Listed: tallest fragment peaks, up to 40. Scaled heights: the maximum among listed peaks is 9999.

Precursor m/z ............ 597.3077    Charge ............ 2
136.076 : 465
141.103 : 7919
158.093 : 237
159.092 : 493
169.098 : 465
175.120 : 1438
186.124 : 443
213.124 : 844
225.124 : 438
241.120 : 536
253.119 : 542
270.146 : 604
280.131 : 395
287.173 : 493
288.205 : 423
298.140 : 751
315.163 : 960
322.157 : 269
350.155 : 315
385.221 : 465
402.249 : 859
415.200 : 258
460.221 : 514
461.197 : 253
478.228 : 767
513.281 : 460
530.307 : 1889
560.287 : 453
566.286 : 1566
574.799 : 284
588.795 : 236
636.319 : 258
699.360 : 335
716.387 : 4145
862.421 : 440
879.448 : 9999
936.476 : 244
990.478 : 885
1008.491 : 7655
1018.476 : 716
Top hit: (cam)-KEYWQNLR
Posterior probability: 55%
Other possibilities: K(cam)EYWQNLR, 35%
Too few site-determining ions to place the modification firmly.
From protein: Betaine--homocysteine S-methyltransferase 1 (Bhmt, O35490)
Protein positions: 349-356
Taxon: Mus musculus
Precursor neutral mass: 1192.601 Da
Interpreted peaks, taking the likeliest candidate:
  136.076 imm(Y)
  158.093 y1-NH3
  159.092 imm(W)
  175.120 y1
  186.124 b1
  287.173 a2
  288.205 y2
  298.140 b2-NH3
  315.163 b2
  385.221 y3-NH3
  402.249 y3
  460.221 b3-H2O
  461.197 b3-NH3
  478.228 b3
  513.281 y4-NH3
  530.307 y4
  588.795 precursor-NH3++
  699.360 y5-NH3
  716.387 y5
  862.421 y6-NH3
  879.448 y6
  990.478 y7-H2O
  1008.491 y7

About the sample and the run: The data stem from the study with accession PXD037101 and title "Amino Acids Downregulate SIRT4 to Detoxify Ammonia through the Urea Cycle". The sample originates from Mus musculus. Sample conditions: material: liver; extract: carbamyl-lysine peptide immunoenrichment. Cleavage enzyme: trypsin. Spectra were recorded on Orbitrap Fusion Lumos using HCD fragmentation.